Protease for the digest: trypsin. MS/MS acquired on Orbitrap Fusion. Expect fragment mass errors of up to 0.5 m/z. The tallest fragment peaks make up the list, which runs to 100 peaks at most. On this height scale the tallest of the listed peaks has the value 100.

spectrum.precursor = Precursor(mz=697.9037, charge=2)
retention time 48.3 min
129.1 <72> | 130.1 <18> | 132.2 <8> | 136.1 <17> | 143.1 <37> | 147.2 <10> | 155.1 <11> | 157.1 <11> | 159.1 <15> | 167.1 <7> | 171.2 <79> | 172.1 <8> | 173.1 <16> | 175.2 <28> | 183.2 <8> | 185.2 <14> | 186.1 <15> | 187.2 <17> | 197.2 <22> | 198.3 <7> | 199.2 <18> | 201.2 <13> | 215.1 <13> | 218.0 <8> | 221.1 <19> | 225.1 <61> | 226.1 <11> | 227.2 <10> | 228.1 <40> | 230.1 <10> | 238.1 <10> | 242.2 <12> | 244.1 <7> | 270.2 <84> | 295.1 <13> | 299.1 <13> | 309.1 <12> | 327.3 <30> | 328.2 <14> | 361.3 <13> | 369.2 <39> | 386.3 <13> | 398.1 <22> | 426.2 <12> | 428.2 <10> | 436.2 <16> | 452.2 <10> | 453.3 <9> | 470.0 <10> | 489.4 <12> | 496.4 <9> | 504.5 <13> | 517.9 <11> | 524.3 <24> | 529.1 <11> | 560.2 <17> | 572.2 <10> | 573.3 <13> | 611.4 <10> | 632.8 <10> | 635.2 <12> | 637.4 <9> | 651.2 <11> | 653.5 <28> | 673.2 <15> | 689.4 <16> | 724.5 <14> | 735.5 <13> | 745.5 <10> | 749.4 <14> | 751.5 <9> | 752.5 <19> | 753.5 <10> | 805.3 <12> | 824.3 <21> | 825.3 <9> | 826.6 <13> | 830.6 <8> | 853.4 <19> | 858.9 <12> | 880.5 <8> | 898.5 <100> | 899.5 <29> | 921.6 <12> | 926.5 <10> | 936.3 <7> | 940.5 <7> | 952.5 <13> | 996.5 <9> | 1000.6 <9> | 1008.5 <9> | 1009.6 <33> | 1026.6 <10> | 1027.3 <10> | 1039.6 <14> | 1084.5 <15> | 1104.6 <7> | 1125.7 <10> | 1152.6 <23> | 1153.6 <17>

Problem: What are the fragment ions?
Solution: 147.2 y1+ | 560.2 y5+ | 898.5 y9+ | 1026.6 y10+ | 1125.7 y11+ | 171.2 b2+ | 270.2 b3+ | 369.2 b4+ | 129.1 y1-H2O+ | 228.1 y2-H2O+ | 428.2 y4-H2O+ | 1009.6 y10-NH3+ | 143.1 a2+ | 242.2 a3+ | 899.5 y9+ M+1

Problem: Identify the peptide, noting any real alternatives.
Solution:
- VAVVQPGALNAEVK: 0.99

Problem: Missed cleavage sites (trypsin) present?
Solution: None were missed.